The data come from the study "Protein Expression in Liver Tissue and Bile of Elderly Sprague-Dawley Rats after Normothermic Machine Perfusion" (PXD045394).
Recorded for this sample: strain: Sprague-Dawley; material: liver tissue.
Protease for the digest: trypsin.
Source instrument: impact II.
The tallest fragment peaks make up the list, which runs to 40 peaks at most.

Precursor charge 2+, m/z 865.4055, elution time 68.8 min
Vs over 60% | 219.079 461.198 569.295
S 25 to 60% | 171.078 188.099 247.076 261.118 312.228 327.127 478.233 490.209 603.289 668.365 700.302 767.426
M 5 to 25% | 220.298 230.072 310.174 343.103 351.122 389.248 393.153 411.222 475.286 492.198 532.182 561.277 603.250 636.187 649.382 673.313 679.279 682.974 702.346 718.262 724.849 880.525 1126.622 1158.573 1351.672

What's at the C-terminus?
Lysine (K).

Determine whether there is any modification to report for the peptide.
No, none to report.

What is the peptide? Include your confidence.
DMNPDNYLVVSATYK
Confidence in the match: very high, 99%

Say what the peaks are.
* 219.079 = a2
* 569.295 = y5
* 668.365 = y6
* 767.426 = y7
* 247.076 = b2
* 312.228 = internal LVV
* 310.174 = y2
* 1351.672 = y12-H2O
* 411.222 = y3
* 880.525 = y8
* 343.103 = b3-H2O
* 702.346 = internal PDNYLV

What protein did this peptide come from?
Similar to growth arrest-specific protein 2-mouse (Predicted), isoform CRA_b (Gas2, A6JBH5), residues 294 to 308.

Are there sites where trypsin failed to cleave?
There are none.

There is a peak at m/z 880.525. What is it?
m/z 880.525 is identified as y8, representing the last 8 residues (LVVSATYK), charge 1+.

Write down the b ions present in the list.
b2.